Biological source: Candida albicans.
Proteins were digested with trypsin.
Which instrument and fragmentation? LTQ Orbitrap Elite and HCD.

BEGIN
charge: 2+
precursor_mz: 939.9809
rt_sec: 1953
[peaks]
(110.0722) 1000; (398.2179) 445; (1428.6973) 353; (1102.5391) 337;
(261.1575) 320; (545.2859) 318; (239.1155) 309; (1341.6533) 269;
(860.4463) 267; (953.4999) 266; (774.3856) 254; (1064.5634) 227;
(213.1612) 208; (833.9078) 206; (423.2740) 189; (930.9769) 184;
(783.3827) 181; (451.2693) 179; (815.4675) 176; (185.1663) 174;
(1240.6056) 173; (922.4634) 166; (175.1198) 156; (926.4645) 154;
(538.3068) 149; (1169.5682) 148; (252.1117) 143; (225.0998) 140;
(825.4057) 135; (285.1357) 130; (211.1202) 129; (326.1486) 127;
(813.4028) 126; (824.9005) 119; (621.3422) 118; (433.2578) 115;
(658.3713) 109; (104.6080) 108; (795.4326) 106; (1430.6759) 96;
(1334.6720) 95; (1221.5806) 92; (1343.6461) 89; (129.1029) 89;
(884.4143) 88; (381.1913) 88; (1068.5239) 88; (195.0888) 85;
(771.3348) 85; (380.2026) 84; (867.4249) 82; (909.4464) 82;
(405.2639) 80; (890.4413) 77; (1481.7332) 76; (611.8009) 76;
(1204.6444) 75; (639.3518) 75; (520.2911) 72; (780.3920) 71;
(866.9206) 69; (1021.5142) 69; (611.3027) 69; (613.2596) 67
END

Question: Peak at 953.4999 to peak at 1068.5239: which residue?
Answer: The spacing of 115.0240 matches aspartate (D), whose residue mass is 115.0269.

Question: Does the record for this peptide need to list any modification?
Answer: Nope.

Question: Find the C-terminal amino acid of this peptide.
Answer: K = lysine.

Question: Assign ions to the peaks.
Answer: [(261.16, "y2 +NK"), (398.22, "y3 +H"), (545.29, "y4 +F"), (658.37, "y5 +I"), (795.43, "y6 +H"), (953.50, "y8 +GT"), (1068.52, "y9 +D"), (1169.57, "y10 +T"), (1240.61, "y11 +A"), (1341.65, "y12 +T"), (1428.70, "y13 +S"), (783.38, "y14^2 +H"), (833.91, "y15^2 +T"), (890.44, "y16^2 +L"), (213.16, "b2 +VL"), (451.27, "b4 +TH"), (538.31, "b5 +S"), (639.35, "b6 +T"), (926.46, "b9 +ATD"), (1221.58, "b12 +GTH"), (611.30, "b12^2"), (1334.67, "b13 +I"), (1481.73, "b14 +F"), (866.92, "b16^2 +HN"), (129.10, "y1-H2O"), (381.19, "y3-NH3"), (611.80, "y11-H2O^2"), (774.39, "y14-H2O^2"), (824.90, "y15-H2O^2"), (825.41, "y15-NH3^2"), (433.26, "b4-H2O"), (520.29, "b5-H2O"), (621.34, "b6-H2O"), (185.17, "a2"), (423.27, "a4"), (930.98, "parent-H2O^2"), (211.12, "int TH-CO"), (225.10, "int HS"), (239.12, "int TH"), (252.11, "int HN"), (285.14, "int FH"), (326.15, "int THS"), (110.07, "imm(H)"), (867.42, "b16^2 M+1")]

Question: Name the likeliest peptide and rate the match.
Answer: VLTHSTATDGTHIFHNK (high, 99%)

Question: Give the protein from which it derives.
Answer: Phosphatidylinositol-3-phosphatase (SAC1, A0A1D8PEV5), residues 2 to 18.

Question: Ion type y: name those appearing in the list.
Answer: y2, y3, y4, y5, y6, y8, y9, y10, y11, y12, y13, y14, y15 and y16.

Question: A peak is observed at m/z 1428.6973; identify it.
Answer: m/z 1428.6973 = y13; the last 13 residues (STATDGTHIFHNK), charge 1+.

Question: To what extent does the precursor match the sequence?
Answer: The calculated value is m/z 939.9765, and the resulting error is +4.7 ppm.